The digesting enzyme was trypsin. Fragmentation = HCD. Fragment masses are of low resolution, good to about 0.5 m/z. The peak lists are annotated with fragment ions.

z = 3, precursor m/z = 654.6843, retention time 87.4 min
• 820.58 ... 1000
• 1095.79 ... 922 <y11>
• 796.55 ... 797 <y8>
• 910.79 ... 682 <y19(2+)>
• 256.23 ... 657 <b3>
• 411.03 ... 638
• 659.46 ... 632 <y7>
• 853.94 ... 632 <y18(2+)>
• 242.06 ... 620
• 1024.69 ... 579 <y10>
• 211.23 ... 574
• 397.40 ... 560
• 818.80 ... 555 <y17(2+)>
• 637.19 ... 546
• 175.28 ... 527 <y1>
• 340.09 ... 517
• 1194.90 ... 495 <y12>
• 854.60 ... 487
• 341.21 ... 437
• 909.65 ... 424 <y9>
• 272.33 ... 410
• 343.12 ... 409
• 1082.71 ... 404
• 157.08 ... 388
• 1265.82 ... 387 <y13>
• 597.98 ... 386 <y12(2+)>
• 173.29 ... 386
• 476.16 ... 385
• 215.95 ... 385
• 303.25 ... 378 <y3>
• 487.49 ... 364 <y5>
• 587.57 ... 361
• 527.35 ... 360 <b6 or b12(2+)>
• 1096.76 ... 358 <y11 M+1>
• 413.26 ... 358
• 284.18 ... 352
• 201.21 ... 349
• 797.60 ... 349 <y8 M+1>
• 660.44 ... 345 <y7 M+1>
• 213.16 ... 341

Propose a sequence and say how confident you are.
1. AALAEAGLAVADLHGDLAGAR 99%

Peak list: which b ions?
b3.

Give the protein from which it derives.
Nucleic acid-binding protein, putative, HRDC family (DR_2444, Q9RRP4), residues 73 to 93.

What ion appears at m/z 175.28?
Ion: y1. m/z: 175.28. Corresponds to the last residue (R), charge 1+.

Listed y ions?
y1, y3, y5, y7, y8, y9, y10, y11, y12, y13, y17, y18 and y19.